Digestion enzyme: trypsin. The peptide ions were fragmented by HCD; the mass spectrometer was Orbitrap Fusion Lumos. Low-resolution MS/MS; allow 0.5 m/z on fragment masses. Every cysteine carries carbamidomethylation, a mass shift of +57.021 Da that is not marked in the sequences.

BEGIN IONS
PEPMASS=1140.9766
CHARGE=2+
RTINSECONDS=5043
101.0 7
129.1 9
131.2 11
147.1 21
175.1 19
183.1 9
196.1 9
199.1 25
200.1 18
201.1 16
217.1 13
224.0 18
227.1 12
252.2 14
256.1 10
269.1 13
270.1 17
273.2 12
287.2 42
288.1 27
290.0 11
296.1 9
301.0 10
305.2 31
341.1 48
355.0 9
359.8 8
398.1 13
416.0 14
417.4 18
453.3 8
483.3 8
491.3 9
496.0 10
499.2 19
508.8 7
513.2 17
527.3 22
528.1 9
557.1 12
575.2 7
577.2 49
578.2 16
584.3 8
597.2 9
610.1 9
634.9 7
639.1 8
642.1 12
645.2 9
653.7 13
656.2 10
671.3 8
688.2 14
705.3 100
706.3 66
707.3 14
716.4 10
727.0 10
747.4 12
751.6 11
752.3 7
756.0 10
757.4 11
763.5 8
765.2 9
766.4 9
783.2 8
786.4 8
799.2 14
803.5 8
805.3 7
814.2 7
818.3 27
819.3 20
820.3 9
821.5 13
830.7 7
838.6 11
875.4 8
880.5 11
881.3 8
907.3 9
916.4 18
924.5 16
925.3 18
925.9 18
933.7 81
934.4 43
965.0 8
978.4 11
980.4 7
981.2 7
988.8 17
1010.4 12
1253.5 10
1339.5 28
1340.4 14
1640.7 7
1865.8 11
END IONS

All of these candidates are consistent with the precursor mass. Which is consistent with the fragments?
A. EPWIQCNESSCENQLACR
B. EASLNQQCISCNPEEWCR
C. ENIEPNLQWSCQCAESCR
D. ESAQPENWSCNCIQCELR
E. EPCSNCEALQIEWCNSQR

Select D (ESAQPENWSCNCIQCELR).

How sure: 98%
Peak identities: y5 (705.3) | y14 2+ (933.7) | y4 (577.2) | y10 (1339.5) | y6 (818.3) | b3 or y2 (288.1) | b2-H2O (199.1) | y1 (175.1) | b8-NH3 (925.3) | b5 (513.2) | b3-H2O (270.1) | y4 13C (578.2) | y14-H2O 2+ or b8-H2O (924.5) | y10 13C (1340.4) | b4 (416.0) | b4-H2O (398.1) | b2 (217.1) | b6 (642.1) | y7 (978.4) | y14 (1865.8) | y11 2+ (763.5)